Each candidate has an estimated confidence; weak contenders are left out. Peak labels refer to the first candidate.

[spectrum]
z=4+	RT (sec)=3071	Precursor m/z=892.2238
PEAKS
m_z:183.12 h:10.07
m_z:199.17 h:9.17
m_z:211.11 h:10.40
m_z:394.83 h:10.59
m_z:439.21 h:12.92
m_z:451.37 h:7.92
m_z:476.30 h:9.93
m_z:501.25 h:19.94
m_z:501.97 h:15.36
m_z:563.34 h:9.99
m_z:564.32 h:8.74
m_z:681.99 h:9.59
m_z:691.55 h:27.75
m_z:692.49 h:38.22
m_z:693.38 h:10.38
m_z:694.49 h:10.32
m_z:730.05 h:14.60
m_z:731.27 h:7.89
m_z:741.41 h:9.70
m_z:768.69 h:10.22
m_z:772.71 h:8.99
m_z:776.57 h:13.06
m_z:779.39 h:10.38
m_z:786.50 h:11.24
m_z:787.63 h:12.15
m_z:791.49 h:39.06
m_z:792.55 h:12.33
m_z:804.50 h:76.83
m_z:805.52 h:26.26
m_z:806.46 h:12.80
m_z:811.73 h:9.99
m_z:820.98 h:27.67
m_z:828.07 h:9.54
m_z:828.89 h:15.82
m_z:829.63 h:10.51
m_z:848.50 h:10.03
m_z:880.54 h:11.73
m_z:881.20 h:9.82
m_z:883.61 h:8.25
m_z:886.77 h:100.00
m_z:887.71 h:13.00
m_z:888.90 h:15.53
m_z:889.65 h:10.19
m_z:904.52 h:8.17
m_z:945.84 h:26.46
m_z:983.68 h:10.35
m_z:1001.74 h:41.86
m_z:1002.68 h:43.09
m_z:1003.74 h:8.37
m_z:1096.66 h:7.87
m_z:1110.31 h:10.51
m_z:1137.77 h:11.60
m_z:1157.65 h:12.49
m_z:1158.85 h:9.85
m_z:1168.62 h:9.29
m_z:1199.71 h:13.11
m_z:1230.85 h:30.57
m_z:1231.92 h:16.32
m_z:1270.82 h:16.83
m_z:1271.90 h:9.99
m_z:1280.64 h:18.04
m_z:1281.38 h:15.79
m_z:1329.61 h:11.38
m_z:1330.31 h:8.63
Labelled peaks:
- 476.30: y4
- 692.49: y6 +TD
- 791.49: y7 +V
- 904.52: y8 +I
- 1001.74: y9 +P
- 1157.65: y11 +GV
- 1270.82: y12 +L
- 768.69: y14(2+) +AH[Carbamidomethyl]
- 563.34: b5
- 691.55: b6 +Q
- 804.50: b7 +I
- 451.37: b8(2+) +P
- 1329.61: b12
- 730.05: b13(2+) +E
- 983.68: y9-H2O
- 787.63: b7-NH3
- 199.17: a2
- 776.57: a7
- 786.50: b14(2+) or b7-H2O
- 693.38: y6+i
- 792.55: y7+i
- 805.52: b7+i
- 1271.90: y12+i
Sequence: LIQHAQIPPEDSEIITNMAH[Carbamidomethyl]LGVPIVTDSTLR (25%) or LIQHAQIPPEDSEIITNM[Carbamidomethyl]AHLGVPIVTDSTLR (15%) or LIQHAQIPPEDSE[Carbamidomethyl]IITNMAHLGVPIVTDSTLR (15%) or LIQHAQIPPED[Carbamidomethyl]SEIITNMAHLGVPIVTDSTLR (5%)
The site of the modification is ambiguous.
Precursor neutral mass: 3564.866 Da

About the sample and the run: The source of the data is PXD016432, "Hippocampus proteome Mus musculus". This one is from Mus musculus. The proteins had been digested by trypsin. Acquired on Orbitrap Fusion ETD with HCD. MS2 resolution: low (0.5 m/z tolerance).